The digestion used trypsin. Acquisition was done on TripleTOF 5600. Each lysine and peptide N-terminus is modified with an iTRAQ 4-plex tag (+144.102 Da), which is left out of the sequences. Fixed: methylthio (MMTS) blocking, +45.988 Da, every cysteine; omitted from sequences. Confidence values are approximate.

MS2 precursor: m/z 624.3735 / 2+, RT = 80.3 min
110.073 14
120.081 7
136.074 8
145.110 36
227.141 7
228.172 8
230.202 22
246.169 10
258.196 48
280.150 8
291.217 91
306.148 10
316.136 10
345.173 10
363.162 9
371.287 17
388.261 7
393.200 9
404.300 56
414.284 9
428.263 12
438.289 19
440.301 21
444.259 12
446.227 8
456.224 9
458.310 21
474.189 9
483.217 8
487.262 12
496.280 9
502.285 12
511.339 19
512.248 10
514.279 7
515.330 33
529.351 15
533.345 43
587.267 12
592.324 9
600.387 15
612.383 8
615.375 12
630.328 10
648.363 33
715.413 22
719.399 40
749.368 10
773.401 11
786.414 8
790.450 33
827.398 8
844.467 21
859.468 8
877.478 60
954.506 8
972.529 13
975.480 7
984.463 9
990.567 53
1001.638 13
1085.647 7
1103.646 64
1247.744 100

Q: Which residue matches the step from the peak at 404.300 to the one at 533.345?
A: Gap 129.045: glutamate (E), residue mass 129.043.

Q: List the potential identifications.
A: LLSAADEIK, high, 99%

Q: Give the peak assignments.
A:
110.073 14 unassigned
120.081 7 unassigned
136.074 8 unassigned
145.110 36 intact tag
227.141 7 unassigned
228.172 8 unassigned
230.202 22 a1
246.169 10 unassigned
258.196 48 b1
280.150 8 unassigned
291.217 91 y1
306.148 10 unassigned
316.136 10 unassigned
345.173 10 unassigned
363.162 9 unassigned
371.287 17 b2
388.261 7 unassigned
393.200 9 unassigned
404.300 56 y2
414.284 9 unassigned
428.263 12 unassigned
438.289 19 unassigned
440.301 21 b3-H2O
444.259 12 unassigned
446.227 8 unassigned
456.224 9 unassigned
458.310 21 b3
474.189 9 unassigned
483.217 8 unassigned
487.262 12 unassigned
496.280 9 unassigned
502.285 12 unassigned
511.339 19 b4-H2O
512.248 10 unassigned
514.279 7 unassigned
515.330 33 y3-H2O
529.351 15 b4
533.345 43 y3
587.267 12 unassigned
592.324 9 unassigned
600.387 15 b5
612.383 8 unassigned
615.375 12 p-H2O++
630.328 10 unassigned
648.363 33 y4
715.413 22 b6
719.399 40 y5
749.368 10 unassigned
773.401 11 unassigned
786.414 8 unassigned
790.450 33 y6
827.398 8 unassigned
844.467 21 b7
859.468 8 y7-H2O
877.478 60 y7
954.506 8 unassigned
972.529 13 unassigned
975.480 7 unassigned
984.463 9 unassigned
990.567 53 y8
1001.638 13 unassigned
1085.647 7 unassigned
1103.646 64 unassigned
1247.744 100 unassigned